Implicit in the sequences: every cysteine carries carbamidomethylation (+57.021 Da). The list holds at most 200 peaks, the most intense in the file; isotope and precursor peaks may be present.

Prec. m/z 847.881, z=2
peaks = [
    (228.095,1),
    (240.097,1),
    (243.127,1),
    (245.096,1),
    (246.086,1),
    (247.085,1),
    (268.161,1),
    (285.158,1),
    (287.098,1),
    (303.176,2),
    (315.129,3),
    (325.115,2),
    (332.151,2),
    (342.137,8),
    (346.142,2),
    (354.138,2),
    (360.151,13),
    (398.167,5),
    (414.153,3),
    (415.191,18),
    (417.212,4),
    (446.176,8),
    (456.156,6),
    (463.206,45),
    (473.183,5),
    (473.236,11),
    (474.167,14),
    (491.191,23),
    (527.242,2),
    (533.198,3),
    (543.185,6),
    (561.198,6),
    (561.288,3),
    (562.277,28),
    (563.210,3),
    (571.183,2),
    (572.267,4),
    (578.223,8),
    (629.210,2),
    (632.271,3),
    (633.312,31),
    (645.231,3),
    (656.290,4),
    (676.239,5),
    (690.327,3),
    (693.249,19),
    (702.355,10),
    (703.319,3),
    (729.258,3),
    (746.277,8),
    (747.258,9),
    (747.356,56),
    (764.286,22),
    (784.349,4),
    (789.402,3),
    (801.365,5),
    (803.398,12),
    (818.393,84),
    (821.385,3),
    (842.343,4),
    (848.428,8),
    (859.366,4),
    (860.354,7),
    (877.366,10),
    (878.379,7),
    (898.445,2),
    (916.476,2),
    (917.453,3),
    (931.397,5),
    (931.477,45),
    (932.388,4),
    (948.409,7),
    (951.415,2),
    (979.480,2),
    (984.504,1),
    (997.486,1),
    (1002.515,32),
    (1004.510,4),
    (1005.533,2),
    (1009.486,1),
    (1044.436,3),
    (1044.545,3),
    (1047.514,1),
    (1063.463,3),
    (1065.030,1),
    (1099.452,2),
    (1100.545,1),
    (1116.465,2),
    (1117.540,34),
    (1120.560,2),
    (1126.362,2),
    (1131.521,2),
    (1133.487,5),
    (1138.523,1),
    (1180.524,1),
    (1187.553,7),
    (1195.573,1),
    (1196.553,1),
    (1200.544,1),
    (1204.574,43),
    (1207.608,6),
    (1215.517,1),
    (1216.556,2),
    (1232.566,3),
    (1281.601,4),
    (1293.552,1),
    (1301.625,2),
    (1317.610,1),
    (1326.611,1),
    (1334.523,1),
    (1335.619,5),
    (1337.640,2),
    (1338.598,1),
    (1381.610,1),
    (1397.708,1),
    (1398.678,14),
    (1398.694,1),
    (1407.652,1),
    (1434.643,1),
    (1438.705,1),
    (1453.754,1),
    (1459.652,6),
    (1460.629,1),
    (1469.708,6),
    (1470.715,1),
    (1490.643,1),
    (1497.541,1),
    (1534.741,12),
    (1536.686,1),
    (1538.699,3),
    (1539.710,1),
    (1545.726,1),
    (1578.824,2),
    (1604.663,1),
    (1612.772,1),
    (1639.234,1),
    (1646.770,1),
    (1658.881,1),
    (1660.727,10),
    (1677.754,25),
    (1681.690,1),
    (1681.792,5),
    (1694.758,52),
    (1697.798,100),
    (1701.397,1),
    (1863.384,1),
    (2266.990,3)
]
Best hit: TGSNMSDALANAVCQR 0.99
PTMs: only the fixed ones
Theoretical neutral mass: 1693.7512 Da
Explained intensity: 59%
Backbone bonds with an ion: 12 of 15
From protein: LIM and senescent cell antigen-like-containing domain protein 2 (LIMS2, Q7Z4I7)
Position in protein: 2-17
Protein's organism: Homo sapiens
Labelled peaks: b3-H2O 228.095; NAV internal 285.158; y2 303.176; b4-H2O 342.137; b4 360.151; y3-NH3 446.176; y3 463.206; b5-H2O 473.183; b5-NH3 474.167; b5 491.191; b6-NH3 561.198; y4 562.277; b6 578.223; y5 633.312; b7 693.249; b8-H2O 746.277; b8-NH3 747.258; y6 747.356; b8 764.286; y7-NH3 801.365; y7 818.393; b9-H2O 859.366; b9 877.366; y8 931.477; b10 948.409; y9 1002.515; b11-H2O 1044.436; b12-NH3 1116.465; y10 1117.540; b12 1133.487; y11-NH3 1187.553; y11 1204.574; b13 1232.566; y12-H2O 1317.610; y12 1335.619; y14 1536.686; p 1694.758

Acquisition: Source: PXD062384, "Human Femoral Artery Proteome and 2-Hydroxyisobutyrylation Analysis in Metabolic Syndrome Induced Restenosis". The sample derives from Homo sapiens. Digested with trypsin. The mass spectrometer was timsTOF Pro. The software merged each recognised isotope cluster into one peak at charge 1.